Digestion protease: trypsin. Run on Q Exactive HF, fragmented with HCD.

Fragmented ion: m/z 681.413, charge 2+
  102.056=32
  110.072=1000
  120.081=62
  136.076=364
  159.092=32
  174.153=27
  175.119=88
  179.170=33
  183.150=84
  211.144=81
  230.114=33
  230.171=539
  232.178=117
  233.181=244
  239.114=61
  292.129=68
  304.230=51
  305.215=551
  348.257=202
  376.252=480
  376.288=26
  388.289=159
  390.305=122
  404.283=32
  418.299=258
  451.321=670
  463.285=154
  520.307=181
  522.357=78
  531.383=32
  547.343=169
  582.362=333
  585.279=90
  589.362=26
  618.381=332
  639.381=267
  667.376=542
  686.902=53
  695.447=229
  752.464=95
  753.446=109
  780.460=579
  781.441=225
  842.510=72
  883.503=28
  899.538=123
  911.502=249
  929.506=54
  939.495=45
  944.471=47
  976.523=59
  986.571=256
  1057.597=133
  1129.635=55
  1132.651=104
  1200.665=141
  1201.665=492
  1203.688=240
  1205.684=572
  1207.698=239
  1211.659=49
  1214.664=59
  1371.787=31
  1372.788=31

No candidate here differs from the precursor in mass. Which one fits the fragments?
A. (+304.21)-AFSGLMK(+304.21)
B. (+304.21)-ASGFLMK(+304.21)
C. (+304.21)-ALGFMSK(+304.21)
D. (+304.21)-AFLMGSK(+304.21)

B, namely (+304.21)-ASGFLMK(+304.21).

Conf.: very high
Peak identities:
ion	m/z
y1	451.321
y2	582.362
y3	695.447
y4	842.510
y5	899.538
y6	986.571
b1	376.252
b2	463.285
b3	520.307
b4	667.376
b5	780.460
b6	911.502
a1	348.257
a4	639.381
a5	752.464
a6	883.503
internal SGF	292.129
F immonium	120.081
whole tag	305.215